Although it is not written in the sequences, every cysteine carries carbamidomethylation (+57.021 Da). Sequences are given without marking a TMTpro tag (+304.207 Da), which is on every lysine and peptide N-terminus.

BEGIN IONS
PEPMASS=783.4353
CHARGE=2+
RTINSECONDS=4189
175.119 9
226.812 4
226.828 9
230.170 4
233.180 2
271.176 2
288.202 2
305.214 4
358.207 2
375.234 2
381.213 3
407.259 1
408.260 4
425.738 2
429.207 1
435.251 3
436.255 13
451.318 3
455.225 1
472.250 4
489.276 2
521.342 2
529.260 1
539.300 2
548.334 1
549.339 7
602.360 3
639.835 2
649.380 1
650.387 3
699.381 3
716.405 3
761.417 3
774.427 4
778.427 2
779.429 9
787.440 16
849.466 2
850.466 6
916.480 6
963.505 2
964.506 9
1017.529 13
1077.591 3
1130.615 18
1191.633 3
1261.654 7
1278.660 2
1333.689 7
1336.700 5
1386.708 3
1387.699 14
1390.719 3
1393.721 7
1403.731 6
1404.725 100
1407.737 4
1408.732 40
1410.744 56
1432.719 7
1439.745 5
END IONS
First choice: MLTEANLNSLR
Estimated confidence: confident, 99%
Formula: C60[13C]7H117N17[15N]2O21S | Error: -0.5 ppm | Share of listed intensity explained: 34% | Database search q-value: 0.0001
Labelled peaks: 175.119 [y1+], 288.202 [y2+], 375.234 [y3+], 489.276 [y4+], 602.360 [y5+], 716.405 [y6+], 787.440 [y7+], 916.480 [y8+], 1017.529 [y9+], 1130.615 [y10+], 436.255 [b1+], 549.339 [b2+], 650.387 [b3+], 779.429 [b4+], 850.466 [b5+], 964.506 [b6+], 1077.591 [b7+], 1191.633 [b8+], 1278.660 [b9+], 271.176 [y2-NH3+], 358.207 [y3-NH3+], 472.250 [y4-NH3+], 699.381 [y6-NH3+], 761.417 [b4-H2O+], 408.260 [a1+], 521.342 [a2+], 774.427 [parent-H2O++], 429.207 [int. NLNS], 305.214 [tag ion]

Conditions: The protease here was trypsin. MS/MS acquired on Orbitrap Fusion Lumos.